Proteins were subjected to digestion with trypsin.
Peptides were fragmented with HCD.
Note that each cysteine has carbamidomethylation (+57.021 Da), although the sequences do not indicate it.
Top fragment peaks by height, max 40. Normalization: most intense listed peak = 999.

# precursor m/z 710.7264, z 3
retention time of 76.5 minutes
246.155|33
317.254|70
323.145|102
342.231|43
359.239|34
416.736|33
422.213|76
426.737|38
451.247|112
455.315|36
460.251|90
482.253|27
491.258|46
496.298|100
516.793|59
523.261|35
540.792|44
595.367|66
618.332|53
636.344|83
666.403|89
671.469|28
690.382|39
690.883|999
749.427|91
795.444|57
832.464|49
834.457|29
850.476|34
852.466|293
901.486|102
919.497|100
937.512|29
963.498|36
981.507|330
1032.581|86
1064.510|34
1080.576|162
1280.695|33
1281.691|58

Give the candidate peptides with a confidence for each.
[Carbamyl]-AAHVTLLTSLVEGEAVHLAR, probability 0.99

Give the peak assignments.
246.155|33 [y2]
317.254|70 [n/a]
323.145|102 [b3]
342.231|43 [n/a]
359.239|34 [y3]
416.736|33 [b8-H2O²⁺]
422.213|76 [b4]
426.737|38 [y8²⁺]
451.247|112 [n/a]
455.315|36 [n/a]
460.251|90 [b9-H2O²⁺]
482.253|27 [y9-H2O²⁺]
491.258|46 [y9²⁺]
496.298|100 [y4]
516.793|59 [b10-H2O²⁺]
523.261|35 [b5]
540.792|44 [y10²⁺]
595.367|66 [y5]
618.332|53 [b6-H2O]
636.344|83 [b6]
666.403|89 [y6]
671.469|28 [n/a]
690.382|39 [n/a]
690.883|999 [n/a]
749.427|91 [b7]
795.444|57 [y7]
832.464|49 [b8-H2O]
834.457|29 [y8-H2O]
850.476|34 [b8]
852.466|293 [y8]
901.486|102 [n/a]
919.497|100 [b9-H2O]
937.512|29 [b9]
963.498|36 [y9-H2O]
981.507|330 [y9]
1032.581|86 [b10-H2O]
1064.510|34 [n/a]
1080.576|162 [y10]
1280.695|33 [y12]
1281.691|58 [n/a]

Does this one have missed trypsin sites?
No site was missed.

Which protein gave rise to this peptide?
Transcription factor AP-2 gamma (TFAP2C, Q92754), residues 296 to 315.

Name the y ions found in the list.
y2, y3, y4, y5, y6, y7, y8, y9, y10 and y12.

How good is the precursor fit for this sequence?
Taking 710.7270 as the calculated m/z, the error equals -0.9 ppm.